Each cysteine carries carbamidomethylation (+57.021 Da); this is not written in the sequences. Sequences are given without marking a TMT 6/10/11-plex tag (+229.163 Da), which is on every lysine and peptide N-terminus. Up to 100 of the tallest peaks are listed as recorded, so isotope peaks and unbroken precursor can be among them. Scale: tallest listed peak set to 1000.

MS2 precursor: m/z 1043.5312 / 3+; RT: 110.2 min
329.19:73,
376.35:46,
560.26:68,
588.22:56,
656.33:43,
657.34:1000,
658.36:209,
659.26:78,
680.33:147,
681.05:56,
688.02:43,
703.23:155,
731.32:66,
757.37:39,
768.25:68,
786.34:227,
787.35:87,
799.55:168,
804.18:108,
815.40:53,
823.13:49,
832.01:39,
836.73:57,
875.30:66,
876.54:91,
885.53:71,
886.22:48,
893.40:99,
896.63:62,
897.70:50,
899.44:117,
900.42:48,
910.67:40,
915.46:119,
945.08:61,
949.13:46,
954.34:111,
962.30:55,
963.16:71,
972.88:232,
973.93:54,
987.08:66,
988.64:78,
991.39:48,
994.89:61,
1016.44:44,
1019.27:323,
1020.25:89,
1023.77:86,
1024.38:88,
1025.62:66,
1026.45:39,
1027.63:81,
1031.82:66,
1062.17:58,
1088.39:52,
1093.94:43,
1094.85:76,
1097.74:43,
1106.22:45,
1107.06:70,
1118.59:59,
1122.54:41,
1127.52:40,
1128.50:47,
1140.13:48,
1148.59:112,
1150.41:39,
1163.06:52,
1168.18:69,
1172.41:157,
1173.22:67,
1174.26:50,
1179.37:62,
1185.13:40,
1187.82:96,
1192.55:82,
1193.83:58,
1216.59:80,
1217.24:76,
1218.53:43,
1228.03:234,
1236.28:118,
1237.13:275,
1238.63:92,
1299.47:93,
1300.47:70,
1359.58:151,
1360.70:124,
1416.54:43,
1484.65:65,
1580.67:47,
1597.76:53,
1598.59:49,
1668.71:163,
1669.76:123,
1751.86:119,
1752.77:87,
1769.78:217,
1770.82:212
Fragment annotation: 329.19 [y4++] | 560.26 [y3+] | 588.22 [b4+] | 657.34 [y4+] | 658.36 [y4+ M+1] | 680.33 [y10++] | 786.34 [y5+] | 787.35 [y5+ M+1] | 799.55 [b14++] | 876.54 [b16-H2O++] | 893.40 [b7+] | 899.44 [y6+] | 900.42 [y6+ M+1] | 915.46 [y15++] | 1118.59 [y19++] | 1172.41 [b21++] | 1187.82 [b22-H3PO4++] | 1192.55 [y20++] | 1228.03 [b22-H2O++ or b22-NH3++] | 1299.47 [b11+] | 1300.47 [b11+ M+1] | 1359.58 [y10+] | 1360.70 [y10+ M+1] | 1484.65 [b13+] | 1580.67 [b14-NH3+] | 1597.76 [b14+] | 1598.59 [b14+ M+1] | 1668.71 [b15+] | 1669.76 [b15+ M+1] | 1769.78 [b16+] | 1770.82 [b16+ M+1]
Possible peptides:
1. GAMVASFS[Phospho]PAAGQLATPESFIEPPSK, probability 95%
Molecular formula: C132[13C]8H221N30[15N]2O44PS
Monoisotopic mass: 3127.5707 Da
Mass error: +0.3 ppm
Explained intensity: 47%
Bonds covered: 12 of 25
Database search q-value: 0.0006
From protein: mRNA-decapping enzyme 1A (DCP1A, Q9NPI6)
Protein's organism: Homo sapiens
Neutral mass: 3127.572 Da
Order taken from the database: G1-V4, A5-S6, S8-A11, G12-Q13, P17-F20, P24-K26

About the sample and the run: Sampled organism(s): Homo sapiens. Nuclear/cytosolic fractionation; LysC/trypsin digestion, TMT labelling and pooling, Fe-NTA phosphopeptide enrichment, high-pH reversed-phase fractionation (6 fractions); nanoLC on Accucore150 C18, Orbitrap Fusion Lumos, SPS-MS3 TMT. Conditions of this sample: strain: HEK293T; material: cells; extract: phosphopeptide enrichment (Fe-NTA); fraction: 1. The peptides result from digestion with trypsin. Note that the data were acquired on Orbitrap Fusion Lumos with CID fragmentation. The fragment scans are low resolution (about ±0.5 m/z).